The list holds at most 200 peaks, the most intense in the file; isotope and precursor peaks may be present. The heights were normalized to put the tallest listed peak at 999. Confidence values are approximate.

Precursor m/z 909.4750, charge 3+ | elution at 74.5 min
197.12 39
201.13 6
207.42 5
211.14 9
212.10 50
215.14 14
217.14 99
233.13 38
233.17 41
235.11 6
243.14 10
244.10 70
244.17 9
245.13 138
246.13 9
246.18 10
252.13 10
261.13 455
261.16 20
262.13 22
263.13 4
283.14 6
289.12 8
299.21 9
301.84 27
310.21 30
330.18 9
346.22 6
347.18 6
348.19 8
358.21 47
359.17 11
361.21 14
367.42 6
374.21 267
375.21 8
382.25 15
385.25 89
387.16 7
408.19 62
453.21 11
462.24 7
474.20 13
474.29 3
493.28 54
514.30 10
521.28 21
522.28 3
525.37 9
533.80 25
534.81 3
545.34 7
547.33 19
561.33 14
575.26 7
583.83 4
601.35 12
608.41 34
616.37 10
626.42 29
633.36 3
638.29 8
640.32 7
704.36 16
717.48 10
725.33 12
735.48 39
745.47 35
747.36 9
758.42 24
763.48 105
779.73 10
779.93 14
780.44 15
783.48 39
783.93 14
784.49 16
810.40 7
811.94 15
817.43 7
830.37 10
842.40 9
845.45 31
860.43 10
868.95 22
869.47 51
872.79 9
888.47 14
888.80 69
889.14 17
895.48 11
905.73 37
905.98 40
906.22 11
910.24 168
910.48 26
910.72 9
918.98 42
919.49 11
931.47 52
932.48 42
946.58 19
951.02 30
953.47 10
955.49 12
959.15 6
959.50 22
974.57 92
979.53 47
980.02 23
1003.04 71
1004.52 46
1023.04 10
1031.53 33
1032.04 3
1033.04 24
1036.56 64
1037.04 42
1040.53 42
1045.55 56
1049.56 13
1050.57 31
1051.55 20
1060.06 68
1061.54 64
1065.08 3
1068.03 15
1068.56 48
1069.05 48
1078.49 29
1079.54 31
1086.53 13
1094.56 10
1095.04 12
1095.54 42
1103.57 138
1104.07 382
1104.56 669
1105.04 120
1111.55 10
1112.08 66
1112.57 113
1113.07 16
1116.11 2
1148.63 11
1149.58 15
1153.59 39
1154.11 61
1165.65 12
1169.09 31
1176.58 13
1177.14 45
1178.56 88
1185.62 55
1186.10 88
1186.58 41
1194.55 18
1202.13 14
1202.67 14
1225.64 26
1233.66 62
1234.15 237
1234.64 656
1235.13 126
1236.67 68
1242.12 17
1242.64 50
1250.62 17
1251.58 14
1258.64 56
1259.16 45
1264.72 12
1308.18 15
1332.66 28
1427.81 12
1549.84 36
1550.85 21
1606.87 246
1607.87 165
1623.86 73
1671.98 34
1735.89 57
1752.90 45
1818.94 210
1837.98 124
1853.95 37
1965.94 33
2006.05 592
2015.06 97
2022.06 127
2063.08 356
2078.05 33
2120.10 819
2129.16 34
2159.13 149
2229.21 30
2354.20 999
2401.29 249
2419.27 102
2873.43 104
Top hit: IM[Oxidation]LFSGGPATEGPGMVVGPELREPIR, probability 99%
PTMs: oxidation on M2 | Chemical formula: C120H196N32O36S2 | Theoretical neutral mass: 2725.3931 Da | Precursor mass error: +3.7 ppm | Explained intensity: 19% | Bond coverage: 16 of 25 | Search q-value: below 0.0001 | Source protein: Protein transport protein SEC23 (SMACR_04008, A0A8S8ZPE0) | Residues: 290-315 | Protein's organism: Sordaria macrospora | Measured neutral mass: 2725.403 Da | Residues whose order the peaks leave open: I1-M2, P8-A9, P13-M15, G18-E20, L21-R22, P24-R26
Peak annotations: 385.25: y3; 514.30: y4; 783.48: y6; 533.80: y9^2; 1165.65: y10; 1264.72: y11; 1549.84: y14; 1606.87: y15; 1735.89: y16; 918.98: y17^2; 1003.04: y19^2; 1031.53: y20^2; 1060.06: y21^2; 1103.57: y22^2; 1233.66: y24^2; 261.13: b2; 374.21: b3; 521.28: b4; 895.48: y7-NH3; 1049.56: y9-NH3; 1148.63: y10-NH3; 1818.94: y17-H2O; 1023.04: y20-NH3^2; 1051.55: y21-NH3^2; 1094.56: y22-H2O^2; 1095.04: y22-NH3^2; 310.21: b3-CH4SO; 233.13: a2; 346.22: a3; 493.28: a4; 262.13: b2 13C; 375.21: b3 13C; 522.28: b4 13C; 1032.04: y20^2 13C; 1550.85: y14 13C; 1607.87: y15 13C
Probable co-eluting peptide: LEEEGKDFFVGVQTAM[Oxidation]GEEAAIDVK/3 at m/z 910.10, with 243.14: b2; 246.18: y2; 361.21: y3; 474.29: y4; 616.37: y6; 931.47: y9; 1251.58: b11

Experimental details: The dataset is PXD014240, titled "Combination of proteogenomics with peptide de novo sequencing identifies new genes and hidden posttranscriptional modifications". Species: Sordaria macrospora. The sample: strain: R19027 (wild type); genotype: wild type; genome: PRJNA391581; material: mycelium; time: 7 days; medium: BMM liquid medium; method: trypsin digestion, pH 8. Proteins were proteolysed with trypsin.